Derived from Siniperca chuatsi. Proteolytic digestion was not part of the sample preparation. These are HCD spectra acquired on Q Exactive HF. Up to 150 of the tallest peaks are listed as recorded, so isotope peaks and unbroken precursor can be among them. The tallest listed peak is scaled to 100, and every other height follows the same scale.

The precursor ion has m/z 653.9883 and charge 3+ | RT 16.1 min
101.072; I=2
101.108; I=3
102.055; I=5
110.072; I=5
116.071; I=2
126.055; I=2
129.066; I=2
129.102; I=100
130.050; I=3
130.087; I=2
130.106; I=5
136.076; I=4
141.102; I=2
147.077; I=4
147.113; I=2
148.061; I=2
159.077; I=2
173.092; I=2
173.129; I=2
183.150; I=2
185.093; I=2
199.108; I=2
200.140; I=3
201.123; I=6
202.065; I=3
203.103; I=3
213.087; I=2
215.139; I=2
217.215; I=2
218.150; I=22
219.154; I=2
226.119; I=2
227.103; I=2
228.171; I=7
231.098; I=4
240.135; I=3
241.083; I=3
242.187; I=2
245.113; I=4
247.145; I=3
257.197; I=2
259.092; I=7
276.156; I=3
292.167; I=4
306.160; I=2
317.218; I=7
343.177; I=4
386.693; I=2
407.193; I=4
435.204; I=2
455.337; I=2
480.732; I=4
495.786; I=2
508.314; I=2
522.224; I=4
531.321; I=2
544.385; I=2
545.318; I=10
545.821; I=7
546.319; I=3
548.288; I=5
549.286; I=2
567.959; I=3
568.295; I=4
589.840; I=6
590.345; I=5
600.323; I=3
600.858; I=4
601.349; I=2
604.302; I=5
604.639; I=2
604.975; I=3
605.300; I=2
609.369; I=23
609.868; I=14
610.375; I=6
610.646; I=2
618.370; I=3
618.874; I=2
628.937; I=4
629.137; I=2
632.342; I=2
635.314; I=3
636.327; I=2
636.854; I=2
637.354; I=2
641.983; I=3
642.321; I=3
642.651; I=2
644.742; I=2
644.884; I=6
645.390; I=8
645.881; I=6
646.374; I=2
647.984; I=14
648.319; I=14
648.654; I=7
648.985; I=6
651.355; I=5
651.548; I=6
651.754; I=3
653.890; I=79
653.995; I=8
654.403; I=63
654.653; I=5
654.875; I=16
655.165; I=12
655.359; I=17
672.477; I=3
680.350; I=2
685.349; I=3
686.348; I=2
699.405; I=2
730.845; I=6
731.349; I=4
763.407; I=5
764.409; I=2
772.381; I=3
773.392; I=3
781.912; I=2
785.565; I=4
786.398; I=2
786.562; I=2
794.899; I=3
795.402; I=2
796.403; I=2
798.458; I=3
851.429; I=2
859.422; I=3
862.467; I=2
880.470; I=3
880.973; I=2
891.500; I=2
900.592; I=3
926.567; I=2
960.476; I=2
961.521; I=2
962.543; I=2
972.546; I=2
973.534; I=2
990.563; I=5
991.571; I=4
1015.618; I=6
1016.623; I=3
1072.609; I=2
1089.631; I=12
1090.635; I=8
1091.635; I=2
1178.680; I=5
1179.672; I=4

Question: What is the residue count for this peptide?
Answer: It contains 16 residues.

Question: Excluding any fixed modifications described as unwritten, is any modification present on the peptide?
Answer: Modifications to report: none.

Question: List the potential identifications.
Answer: EELKKEQDTSSHLERM (prob. 0.99)

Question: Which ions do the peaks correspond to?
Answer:
mz,ion
101.07,Q immonium
101.11,K immonium
102.06,a1
110.07,H immonium
231.10,a2
241.08,b2-H2O
259.09,b2
306.16,y2
343.18,y5(2+)
386.69,y6(2+)
435.20,y3
480.73,y8(2+)
548.29,y4
549.29,y4 M+1
567.96,y14(3+)
568.30,y14(3+) M+1
647.98,parent-H2O(3+)
648.32,parent-H2O(3+) M+1
648.65,parent-H2O(3+) M+2
648.99,parent-H2O(3+) M+3
685.35,y5
686.35,y5 M+1
730.85,y12(2+)
731.35,y12(2+) M+1
772.38,y6
773.39,y6 M+1
794.90,y13(2+)
795.40,y13(2+) M+1
851.43,y14(2+)